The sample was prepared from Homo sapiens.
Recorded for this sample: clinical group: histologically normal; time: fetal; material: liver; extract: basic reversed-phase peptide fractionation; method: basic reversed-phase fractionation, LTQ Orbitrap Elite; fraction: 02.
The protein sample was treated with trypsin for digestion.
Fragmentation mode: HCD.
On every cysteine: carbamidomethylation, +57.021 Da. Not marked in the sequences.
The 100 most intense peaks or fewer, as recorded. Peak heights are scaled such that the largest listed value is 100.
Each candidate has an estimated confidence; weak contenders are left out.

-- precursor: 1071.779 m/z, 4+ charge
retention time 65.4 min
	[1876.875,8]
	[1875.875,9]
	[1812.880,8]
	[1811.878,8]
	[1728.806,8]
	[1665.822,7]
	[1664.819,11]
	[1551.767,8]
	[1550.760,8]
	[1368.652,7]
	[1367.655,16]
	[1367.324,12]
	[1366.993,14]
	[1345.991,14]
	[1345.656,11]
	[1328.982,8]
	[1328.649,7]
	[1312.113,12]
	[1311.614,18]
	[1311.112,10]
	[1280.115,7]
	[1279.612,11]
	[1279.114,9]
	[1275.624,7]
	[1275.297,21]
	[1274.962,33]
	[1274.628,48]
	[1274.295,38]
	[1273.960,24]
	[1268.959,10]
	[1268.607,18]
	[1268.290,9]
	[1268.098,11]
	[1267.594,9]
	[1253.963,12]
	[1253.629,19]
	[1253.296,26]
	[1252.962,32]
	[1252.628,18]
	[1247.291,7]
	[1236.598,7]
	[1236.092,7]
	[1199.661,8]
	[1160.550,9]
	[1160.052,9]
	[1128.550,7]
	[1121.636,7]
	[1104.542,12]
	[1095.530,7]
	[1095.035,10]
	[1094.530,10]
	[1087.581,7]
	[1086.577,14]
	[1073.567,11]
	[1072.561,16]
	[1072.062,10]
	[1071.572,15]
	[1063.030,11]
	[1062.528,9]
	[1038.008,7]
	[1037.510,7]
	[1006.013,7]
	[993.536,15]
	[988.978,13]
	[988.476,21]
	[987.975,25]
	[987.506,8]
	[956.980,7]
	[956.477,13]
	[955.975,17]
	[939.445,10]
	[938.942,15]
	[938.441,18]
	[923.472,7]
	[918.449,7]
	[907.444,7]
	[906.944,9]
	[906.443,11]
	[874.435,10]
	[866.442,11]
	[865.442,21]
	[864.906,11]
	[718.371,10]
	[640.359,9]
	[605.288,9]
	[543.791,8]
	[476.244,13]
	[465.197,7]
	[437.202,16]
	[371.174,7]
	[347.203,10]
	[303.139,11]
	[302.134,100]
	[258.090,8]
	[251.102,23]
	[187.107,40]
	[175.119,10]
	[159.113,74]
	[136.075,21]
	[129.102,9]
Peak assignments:
- 175.119: y_1 +R
- 347.203: y_3 +AT
- 476.244: y_4 +E
- 605.288: y_5 +E
- 718.371: y_6 +L
- 865.442: y_7 +F
- 993.536: y_8 +K
- 1121.636: y_9 +K
- 1728.806: y_14
- 864.906: y_14(2+)
- 1875.875: y_15 +F
- 938.441: y_15(2+)
- 987.975: y_16(2+) +V
- 1037.510: y_17(2+) +V
- 1094.530: y_18(2+) +N
- 1160.052: y_19(2+) +M
- 1267.594: y_22(2+) +GSA
- 1311.112: y_23(2+) +S
- 1273.960: y_33(3+)
- 187.107: b_2 +SV
- 302.134: b_3 +D
- 465.197: b_4 +Y
- 1104.542: b_9
- 1550.760: b_13
- 1664.819: y_14-CH4SO
- 1811.878: y_15-CH4SO
- 906.443: y_15-CH4SO(2+)
- 955.975: y_16-CH4SO(2+)
- 1062.528: y_18-CH4SO(2+)
- 1279.114: y_23-CH4SO(2+)
- 159.113: a_2
- 437.202: a_4
- 251.102: internal SY
- 258.090: internal PC
- 371.174: internal PCL
- 640.359: internal PCLLR
- 136.075: immonium Y
- 303.139: b_3 M+1
- 866.442: y_7 M+1
- 906.944: y_15-CH4SO(2+) M+1
- 907.444: y_15-CH4SO(2+) M+2
- 938.942: y_15(2+) M+1
- 939.445: y_15(2+) M+2
- 956.477: y_16-CH4SO(2+) M+1
- 956.980: y_16-CH4SO(2+) M+2
- 988.476: y_16(2+) M+1
- 988.978: y_16(2+) M+2
- 1038.008: y_17(2+) M+1
- 1063.030: y_18-CH4SO(2+) M+1
- 1095.035: y_18(2+) M+1
- 1095.530: y_18(2+) M+2
- 1160.550: y_19(2+) M+1
- 1268.098: y_22(2+) M+1
- 1268.607: y_22(2+) M+2
- 1274.295: y_33(3+) M+1
- 1274.628: y_33(3+) M+2
- 1274.962: y_33(3+) M+3
- 1279.612: y_23-CH4SO(2+) M+1
- 1280.115: y_23-CH4SO(2+) M+2
- 1311.614: y_23(2+) M+1
- 1312.113: y_23(2+) M+2
- 1551.767: b_13 M+1
- 1665.822: y_14-CH4SO M+1
- 1812.880: y_15-CH4SO M+1
- 1876.875: y_15 M+1
Putative peptide: SVDYPCLLRPSYVLSGSAMNVVFSEDEM(ox)KKFLEEATR, probability 99%
PTMs: oxidation on M28
Calculated mass: 4283.0589 Da
Matched intensity: 71%
Taxon: Homo sapiens
Observed mass: 4283.087 Da
Order not shown by the fragments: S1-V2, P5-R9, P10-V13, G16-A18, S24-M28, A35-T36